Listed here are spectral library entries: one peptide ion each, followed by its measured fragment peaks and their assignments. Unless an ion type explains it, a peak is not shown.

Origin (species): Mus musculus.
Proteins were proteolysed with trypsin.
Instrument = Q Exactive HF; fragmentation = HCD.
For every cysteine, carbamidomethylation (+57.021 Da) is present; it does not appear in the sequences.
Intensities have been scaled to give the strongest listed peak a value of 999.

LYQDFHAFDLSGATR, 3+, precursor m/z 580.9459
120.080 225 immonium F
136.075 999 immonium Y
175.118 224 y1
249.159 472 a2
277.154 63 b2
285.134 96 internal FH
404.223 103 y4
491.255 176 y5
537.768 96 y10^2+
604.339 217 y6
719.361 138 y7
723.835 62 y13-H2O^2+
724.337 96 b13-H2O^2+
866.433 286 y8
937.467 347 y9
1074.536 84 y10
Certainty: confident

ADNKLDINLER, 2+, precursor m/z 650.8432
175.118 999 y1
531.289 189 y4
644.369 406 y5
759.396 870 y6
872.479 906 y7
Certainty: confident

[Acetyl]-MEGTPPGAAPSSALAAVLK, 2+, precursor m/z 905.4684
129.102 238 y1-H2O
130.086 98 y1-NH3
146.063 86 a1
147.112 185 y1
174.057 146 b1
187.070 79 internal EG
226.118 105 internal PGA
252.133 80 internal PPG
260.195 167 y2
297.154 96 internal PGAA
303.100 183 b2
323.170 128 internal PPGA
360.119 175 b3
394.207 196 internal PPGAA
626.867 99 y14^2+
675.390 999 y15^2+
956.572 255 y10
1027.610 99 y11
1155.661 88 y13
1252.730 163 y14
1349.775 310 y15
Certainty: confident

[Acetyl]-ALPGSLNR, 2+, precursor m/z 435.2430
127.086 91 internal PG-CO
155.081 155 internal PG
158.092 44 y1-NH3
175.118 256 y1
242.112 64 internal PGS
272.133 56 y2-NH3
289.159 49 y2
313.172 65 y6-H2O^2+
322.178 569 y6^2+
489.276 215 y4
528.283 56 y5-H2O
529.275 36 y5-NH3
546.297 925 y5
625.342 52 y6-H2O
626.321 88 y6-NH3
643.349 999 y6
Certainty: confident

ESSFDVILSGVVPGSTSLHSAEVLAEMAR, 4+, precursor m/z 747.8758
120.080 103 immonium F
175.118 69 y1
244.128 107 internal SGV
286.102 97 b3-H2O
304.111 80 b3
350.133 54 internal SFD
377.194 75 y3
506.236 65 y4
548.195 153 b5-H2O
577.274 133 y5
585.958 104 y17^3+
607.301 46 y11^2+
647.263 163 b6-H2O
665.270 85 b6
690.356 128 y6
760.347 121 b7-H2O
778.357 106 b7
789.427 79 y7
829.909 100 y16^2+
869.428 94 y17-H2O^2+
873.434 51 b8-H2O
878.433 999 y17^2+
918.466 84 y8
927.968 105 y18^2+
989.502 117 y9
1017.486 66 b10-H2O
1035.491 59 b10
1076.535 272 y10
1213.593 253 y11
1755.864 53 y17
Certainty: confident